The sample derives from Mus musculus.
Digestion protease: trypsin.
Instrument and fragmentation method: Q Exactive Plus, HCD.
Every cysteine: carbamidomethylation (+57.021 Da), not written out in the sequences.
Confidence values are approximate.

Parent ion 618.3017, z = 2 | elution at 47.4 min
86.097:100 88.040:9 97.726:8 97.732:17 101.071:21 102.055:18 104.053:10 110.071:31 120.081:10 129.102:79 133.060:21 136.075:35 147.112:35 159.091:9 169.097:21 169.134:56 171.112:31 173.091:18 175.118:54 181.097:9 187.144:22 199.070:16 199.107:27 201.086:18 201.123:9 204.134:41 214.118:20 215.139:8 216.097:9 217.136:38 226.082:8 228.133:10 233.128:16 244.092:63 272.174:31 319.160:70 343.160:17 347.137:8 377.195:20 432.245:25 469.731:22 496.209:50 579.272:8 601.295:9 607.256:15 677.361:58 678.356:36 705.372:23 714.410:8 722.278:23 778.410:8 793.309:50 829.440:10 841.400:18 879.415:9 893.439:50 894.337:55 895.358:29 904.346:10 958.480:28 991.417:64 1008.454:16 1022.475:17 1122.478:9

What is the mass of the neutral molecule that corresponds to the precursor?
The calculation (m/z − 1.00728) × 2 returns 1234.589 Da.

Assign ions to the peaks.
175.118 is y_1, 677.361 is y_5, 778.410 is y_6, 893.439 is y_7, 1022.475 is y_8, 214.118 is b_2, 343.160 is b_3, 714.410 is y_6-CH4SO, 829.440 is y_7-CH4SO, 958.480 is y_8-CH4SO, 86.097 is L/I immonium, 88.040 is D immonium, 102.055 is E immonium, 104.053 is M immonium

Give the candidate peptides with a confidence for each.
VNEDTM(ox)ELIR (almost certain)

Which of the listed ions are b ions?
b2 and b3.